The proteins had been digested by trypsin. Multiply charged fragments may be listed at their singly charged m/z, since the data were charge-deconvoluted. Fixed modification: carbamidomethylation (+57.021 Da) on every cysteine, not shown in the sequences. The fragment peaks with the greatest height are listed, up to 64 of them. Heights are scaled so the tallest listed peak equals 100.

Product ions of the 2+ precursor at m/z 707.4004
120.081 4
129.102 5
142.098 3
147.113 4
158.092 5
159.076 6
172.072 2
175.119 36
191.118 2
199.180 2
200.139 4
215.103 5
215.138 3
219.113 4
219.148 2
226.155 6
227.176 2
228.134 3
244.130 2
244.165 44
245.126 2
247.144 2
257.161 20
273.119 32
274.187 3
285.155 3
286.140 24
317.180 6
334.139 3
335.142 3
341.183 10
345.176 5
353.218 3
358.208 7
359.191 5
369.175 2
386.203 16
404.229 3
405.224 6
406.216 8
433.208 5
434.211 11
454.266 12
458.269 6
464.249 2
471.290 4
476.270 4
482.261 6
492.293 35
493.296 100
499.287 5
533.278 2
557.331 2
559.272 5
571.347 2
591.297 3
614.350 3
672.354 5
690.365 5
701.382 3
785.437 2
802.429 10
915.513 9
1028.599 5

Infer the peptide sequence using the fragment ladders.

Precursor at m/z 707.4004 and 2+, hence neutral mass 1412.786 Da.

The y ladder begins at 19.018 (water plus a proton) and is read from the C-terminus:
y1 147.113: +128.095 = K
y2 244.165: +97.052 = P
y3 359.191: +115.026 = D
y5 557.331: +198.140 = tentatively V + V
y6 614.350: +57.019 = G
y7 701.382: +87.032 = S
y8 802.429: +101.047 = T
y9 915.513: +113.084 = L/I
y10 1028.599: +113.086 = L/I
From the last y ion up to MH+: 385.19 = a stretch that the mass alone does not identify

b series from the N-terminal end, starting value H+ (1.007):
b2 159.076: +158.069 = a gap that may be A + S, or G + T (this step gives no order)
b3 273.119: +114.043 = N
b4 386.203: +113.084 = L/I
b5 499.287: +113.084 = L/I

So far the sequence reads <gap 158.069>NLLLTSG<gap 198.140>DPK, with masses in place of the unread parts. L = Leu or Ile.

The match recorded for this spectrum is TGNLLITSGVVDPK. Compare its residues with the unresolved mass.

The gap of 158.069 is TG, calculated 158.069.
The gap of 198.140 is VV, calculated 198.137.
Peptide mass: 1412.787 Da (calculated).

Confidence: 99%
Ion assignments:
y1-H2O 129.10
y1 147.11
b2 159.08
y2-H2O 226.16
internal SGV 244.13
y2 244.17
a3 245.13
b3 273.12
internal GNL 285.16
y3-H2O 341.18
internal TSGV 345.18
a4 358.21
y3 359.19
b4-NH3 369.18
b4 386.20
a5 471.29
b5-NH3 482.26
b5 499.29
y5 557.33
y11++ 571.35
y6 614.35
y7 701.38
y8 802.43
y9 915.51
y10 1028.60